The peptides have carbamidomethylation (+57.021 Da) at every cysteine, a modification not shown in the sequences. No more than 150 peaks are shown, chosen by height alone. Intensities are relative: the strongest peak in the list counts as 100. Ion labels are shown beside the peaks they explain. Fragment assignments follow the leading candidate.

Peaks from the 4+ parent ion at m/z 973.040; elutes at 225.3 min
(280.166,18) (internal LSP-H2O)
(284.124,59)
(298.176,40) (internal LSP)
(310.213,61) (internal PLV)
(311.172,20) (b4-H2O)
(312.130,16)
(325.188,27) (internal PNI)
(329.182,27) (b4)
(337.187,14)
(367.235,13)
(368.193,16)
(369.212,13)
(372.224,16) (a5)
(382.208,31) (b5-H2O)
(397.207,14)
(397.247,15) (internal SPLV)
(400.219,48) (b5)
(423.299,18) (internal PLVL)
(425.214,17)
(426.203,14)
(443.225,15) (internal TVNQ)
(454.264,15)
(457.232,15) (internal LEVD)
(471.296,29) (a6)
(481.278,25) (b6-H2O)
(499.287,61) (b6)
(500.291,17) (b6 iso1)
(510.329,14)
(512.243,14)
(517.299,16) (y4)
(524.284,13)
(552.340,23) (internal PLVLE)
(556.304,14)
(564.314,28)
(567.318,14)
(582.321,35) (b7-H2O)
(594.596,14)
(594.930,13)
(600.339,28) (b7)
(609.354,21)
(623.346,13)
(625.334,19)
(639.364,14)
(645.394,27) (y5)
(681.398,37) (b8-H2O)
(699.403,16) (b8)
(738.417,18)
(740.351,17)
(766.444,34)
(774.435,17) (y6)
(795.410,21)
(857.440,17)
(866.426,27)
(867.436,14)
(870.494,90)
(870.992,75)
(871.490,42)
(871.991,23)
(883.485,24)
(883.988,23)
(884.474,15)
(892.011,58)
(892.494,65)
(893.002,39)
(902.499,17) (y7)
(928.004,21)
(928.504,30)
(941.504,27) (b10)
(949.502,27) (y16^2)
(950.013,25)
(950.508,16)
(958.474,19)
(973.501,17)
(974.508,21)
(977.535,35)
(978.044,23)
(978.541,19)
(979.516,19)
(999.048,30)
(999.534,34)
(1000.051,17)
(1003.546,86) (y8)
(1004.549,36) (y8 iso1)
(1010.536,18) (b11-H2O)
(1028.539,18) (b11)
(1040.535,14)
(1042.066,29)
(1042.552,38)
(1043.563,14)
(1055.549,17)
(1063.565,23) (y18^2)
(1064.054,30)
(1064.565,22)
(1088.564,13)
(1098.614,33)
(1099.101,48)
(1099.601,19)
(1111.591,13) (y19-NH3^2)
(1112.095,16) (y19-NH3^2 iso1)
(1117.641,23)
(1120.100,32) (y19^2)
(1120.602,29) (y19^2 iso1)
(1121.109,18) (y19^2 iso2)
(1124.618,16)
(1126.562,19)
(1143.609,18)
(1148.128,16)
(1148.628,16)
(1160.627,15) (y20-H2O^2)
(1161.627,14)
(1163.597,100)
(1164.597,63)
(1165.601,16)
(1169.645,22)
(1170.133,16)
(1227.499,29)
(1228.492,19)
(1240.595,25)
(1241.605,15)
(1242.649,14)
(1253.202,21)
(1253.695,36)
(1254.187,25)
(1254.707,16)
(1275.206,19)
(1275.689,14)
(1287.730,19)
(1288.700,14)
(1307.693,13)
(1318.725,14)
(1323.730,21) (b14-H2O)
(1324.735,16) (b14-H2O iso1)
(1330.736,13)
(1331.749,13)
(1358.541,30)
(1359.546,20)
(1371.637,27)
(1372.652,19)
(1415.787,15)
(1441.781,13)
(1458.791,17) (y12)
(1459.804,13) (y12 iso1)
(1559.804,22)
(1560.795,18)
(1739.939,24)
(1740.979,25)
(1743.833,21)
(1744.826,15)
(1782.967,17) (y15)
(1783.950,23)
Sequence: GGITAVTVNQSLLSPLVLEVDPNIQ(+0.98)AVRTQEKEQIK (0.50); else GGITAVTVNQSLLSPLVLEVDPNIQAVR(+0.98)TQEKEQIK (0.25); else GGITAVTVNQSLLSPLVLEVDPNIQAVRTQ(+0.98)EKEQIK (0.20)
From protein: Keratin, type II cytoskeletal 8 (KRT8, P05787)
Protein positions: 61-96
Species: Homo sapiens
Observed mass: 3888.131 Da

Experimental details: Organism: Homo sapiens. Sample conditions: material: colon mucosa biopsy (sigmoid); clinical group: ulcerative colitis (non-inflamed tissue); method: nanoLC C18, Q Exactive Plus, positive DDA, label-free. Ions fragmented via HCD.